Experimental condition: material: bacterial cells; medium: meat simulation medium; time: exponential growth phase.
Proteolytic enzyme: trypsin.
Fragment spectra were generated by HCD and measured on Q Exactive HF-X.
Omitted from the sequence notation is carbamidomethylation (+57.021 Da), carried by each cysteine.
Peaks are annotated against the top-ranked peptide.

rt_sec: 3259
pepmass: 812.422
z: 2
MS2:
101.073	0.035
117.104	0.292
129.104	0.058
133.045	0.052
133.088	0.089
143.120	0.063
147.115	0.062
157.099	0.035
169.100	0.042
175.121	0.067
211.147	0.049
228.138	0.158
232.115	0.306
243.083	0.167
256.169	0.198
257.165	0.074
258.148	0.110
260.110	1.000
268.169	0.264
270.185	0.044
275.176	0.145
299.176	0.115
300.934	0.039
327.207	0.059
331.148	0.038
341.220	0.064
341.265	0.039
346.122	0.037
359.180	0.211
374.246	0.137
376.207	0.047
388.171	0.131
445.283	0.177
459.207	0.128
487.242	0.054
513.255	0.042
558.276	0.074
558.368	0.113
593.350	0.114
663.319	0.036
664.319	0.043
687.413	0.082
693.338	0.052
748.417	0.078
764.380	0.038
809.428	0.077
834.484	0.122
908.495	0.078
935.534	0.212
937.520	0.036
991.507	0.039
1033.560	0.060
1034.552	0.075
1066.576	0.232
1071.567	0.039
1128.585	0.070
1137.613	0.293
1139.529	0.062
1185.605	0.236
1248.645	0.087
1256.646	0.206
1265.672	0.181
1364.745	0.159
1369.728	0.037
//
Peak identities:
147.115 y1 +K
275.176 y2 +Q
374.246 y3 +V
445.283 y4 +A
558.368 y5 +L
687.413 y6 +E
834.484 y7 +F
935.534 y8 +T
1066.576 y9 +M
1137.613 y10 +A
1265.672 y11 +Q
1364.745 y12 +V
260.110 b2 +VC
359.180 b3 +V
487.242 b4 +Q
558.276 b5 +A
129.104 y1-H2O
257.165 y2-H2O
258.148 y2-NH3
1248.645 y11-NH3
232.115 a2
228.138 int(VQ)
299.176 int(VQA)
331.148 int(QAM)
388.171 int(CVQ)
459.207 int(CVQA)
101.073 Q immonium
133.045 C(cam) immonium
ID: VCVQAMTFELAVQK, probability 90%
Mods: only the fixed ones | Share of listed intensity explained: 60% | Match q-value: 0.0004 | Observed mass: 1622.829 Da | Residues the ladder does not order: V1-C2
Probably co-isolated: VGVIAGGYVTDGFITR, 2+, precursor 812.95. Ions: b2 157.099, y1 175.121, b3 256.169, y5 593.350, y7 809.428, y8 908.495, y9 1071.567, y10 1128.585, y11 1185.605, y12 1256.646, y13 1369.728